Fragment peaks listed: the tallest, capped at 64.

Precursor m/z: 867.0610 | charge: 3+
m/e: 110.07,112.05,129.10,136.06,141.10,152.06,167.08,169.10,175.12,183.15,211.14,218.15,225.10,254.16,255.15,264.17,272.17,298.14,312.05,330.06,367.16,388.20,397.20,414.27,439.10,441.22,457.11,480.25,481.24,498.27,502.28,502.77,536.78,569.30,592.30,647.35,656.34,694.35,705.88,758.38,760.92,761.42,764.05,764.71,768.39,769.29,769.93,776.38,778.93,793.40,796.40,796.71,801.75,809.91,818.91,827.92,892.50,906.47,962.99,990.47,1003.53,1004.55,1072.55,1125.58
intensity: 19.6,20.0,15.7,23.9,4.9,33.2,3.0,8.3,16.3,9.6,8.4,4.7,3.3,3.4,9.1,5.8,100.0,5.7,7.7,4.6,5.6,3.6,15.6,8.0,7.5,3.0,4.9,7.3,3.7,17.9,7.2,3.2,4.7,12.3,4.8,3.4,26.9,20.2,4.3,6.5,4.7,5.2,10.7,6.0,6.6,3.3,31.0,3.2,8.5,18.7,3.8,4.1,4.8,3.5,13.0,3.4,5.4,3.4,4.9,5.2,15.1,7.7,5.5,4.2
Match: IPAES(+79.97)PKANQNAQS(+79.97)PIHSAPEPR 0.99
Calculated monoisotopic mass: 2598.1629 Da
Intensity explained: 50%
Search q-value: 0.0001
Protein match: Mucin-7 (NCU02952, Q7SHF2)
Organism: Neurospora crassa
Precursor neutral mass: 2598.161 Da
Order taken from the database: I1-P2, A3-S14, P20-E21
Fragment annotation: 175.12 -> y1 | 272.17 -> y2 | 498.27 -> y4 | 569.30 -> y5 | 656.34 -> y6 | 793.40 -> y7 | 397.20 -> y7++ | 906.47 -> y8 | 1003.53 -> y9 | 211.14 -> b2 | 254.16 -> y2-H2O | 255.15 -> y2-NH3 | 481.24 -> y4-NH3 | 776.38 -> y7-NH3 | 388.20 -> y7-H2O++ | 1072.55 -> y10-H3PO4 | 536.78 -> y10-H3PO4++ | 264.17 -> b3-H2O | 480.25 -> b5-H3PO4 | 183.15 -> a2 | 141.10 -> PA-CO internal | 169.10 -> PA internal | 225.10 -> HS internal | 298.14 -> PAE internal | 110.07 -> imm(H)

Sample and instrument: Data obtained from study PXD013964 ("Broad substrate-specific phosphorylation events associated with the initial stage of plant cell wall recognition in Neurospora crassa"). This sample is of Neurospora crassa origin. The sample: strain: FGSC 2489; genotype: wild type; medium: Vogel's salts, pre-grown on 2% sucrose; treatment: D-xylose; dose: 2 mM; time: 2 minute; extract: IMAC phosphopeptide enrichment. The protease used was trypsin. Instrument = Q Exactive.